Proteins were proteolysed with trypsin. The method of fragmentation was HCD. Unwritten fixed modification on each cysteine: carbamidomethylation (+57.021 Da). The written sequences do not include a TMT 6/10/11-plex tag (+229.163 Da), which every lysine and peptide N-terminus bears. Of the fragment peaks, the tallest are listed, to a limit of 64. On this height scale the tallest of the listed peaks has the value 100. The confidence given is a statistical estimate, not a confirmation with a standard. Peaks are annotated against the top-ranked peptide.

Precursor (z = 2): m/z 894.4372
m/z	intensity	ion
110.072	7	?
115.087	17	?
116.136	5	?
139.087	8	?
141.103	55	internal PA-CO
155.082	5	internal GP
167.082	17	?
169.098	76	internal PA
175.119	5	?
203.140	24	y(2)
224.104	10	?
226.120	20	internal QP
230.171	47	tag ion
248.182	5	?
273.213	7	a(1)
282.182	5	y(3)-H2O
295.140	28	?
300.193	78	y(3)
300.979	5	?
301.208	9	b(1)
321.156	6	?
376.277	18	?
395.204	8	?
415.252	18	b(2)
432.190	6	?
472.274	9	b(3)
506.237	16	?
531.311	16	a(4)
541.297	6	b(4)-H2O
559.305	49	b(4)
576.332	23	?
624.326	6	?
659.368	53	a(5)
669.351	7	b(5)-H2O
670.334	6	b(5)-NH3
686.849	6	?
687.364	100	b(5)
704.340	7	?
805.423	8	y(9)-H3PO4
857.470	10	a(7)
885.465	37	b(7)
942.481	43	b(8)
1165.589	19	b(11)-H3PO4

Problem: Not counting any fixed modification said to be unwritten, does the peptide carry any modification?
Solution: Yes. The peptide carries the following: phosphorylation on S11.

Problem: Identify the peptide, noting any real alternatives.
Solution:
- ANGSQPTGPGS[Phospho]PQPAL | 0.99

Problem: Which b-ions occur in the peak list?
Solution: b1, b2, b3, b4, b5, b7 and b8.